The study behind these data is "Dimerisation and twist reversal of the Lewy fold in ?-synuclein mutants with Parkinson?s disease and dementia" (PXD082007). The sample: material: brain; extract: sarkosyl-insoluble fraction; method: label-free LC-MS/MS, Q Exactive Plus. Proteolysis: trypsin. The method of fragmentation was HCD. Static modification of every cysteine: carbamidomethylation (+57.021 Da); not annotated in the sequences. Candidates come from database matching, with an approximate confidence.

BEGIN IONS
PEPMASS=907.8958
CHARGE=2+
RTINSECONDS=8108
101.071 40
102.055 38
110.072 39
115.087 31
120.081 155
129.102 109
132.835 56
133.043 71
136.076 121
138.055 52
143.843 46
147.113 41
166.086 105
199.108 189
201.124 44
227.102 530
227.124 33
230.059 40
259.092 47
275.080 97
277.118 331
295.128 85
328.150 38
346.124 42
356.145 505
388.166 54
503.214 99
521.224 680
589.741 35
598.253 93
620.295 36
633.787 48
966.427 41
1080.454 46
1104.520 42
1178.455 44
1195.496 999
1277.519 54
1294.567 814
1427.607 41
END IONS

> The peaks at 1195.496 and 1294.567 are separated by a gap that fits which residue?
The step is 99.071; valine (V) has residue mass 99.068 and matches it.

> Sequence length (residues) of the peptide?
Length: 14 residues.

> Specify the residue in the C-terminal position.
Phenylalanine, symbol F.

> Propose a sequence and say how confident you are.
  CNLCYRVNDVPEEF - near certain

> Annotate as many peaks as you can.
166.09 [y1] | 295.13 [y2] | 521.22 [y4] | 620.30 [y5] | 1104.52 [y9] | 1427.61 [y11] | 275.08 [b2] | 388.17 [b3] | 966.43 [b7] | 1195.50 [b9] | 598.25 [b9^2] | 1294.57 [b10] | 277.12 [y2-H2O] | 503.21 [y4-H2O] | 1178.46 [b9-NH3] | 589.74 [b9-NH3^2] | 133.04 [a1] | 199.11 [internal PE-CO] | 227.10 [internal PE] | 259.09 [internal EE] | 356.15 [internal PEE] | 102.06 [imm(E)] | 120.08 [imm(F)] | 136.08 [imm(Y)]

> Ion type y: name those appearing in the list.
y1, y2, y4, y5, y9 and y11.

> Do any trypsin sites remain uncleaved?
The chain stayed uncut after R6, which makes 1.

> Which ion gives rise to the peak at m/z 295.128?
Identity of m/z 295.128: y2 - the last 2 residues (EF), charge 1+.

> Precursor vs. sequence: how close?
Taking 907.8955 as the calculated m/z, the error equals +0.4 ppm.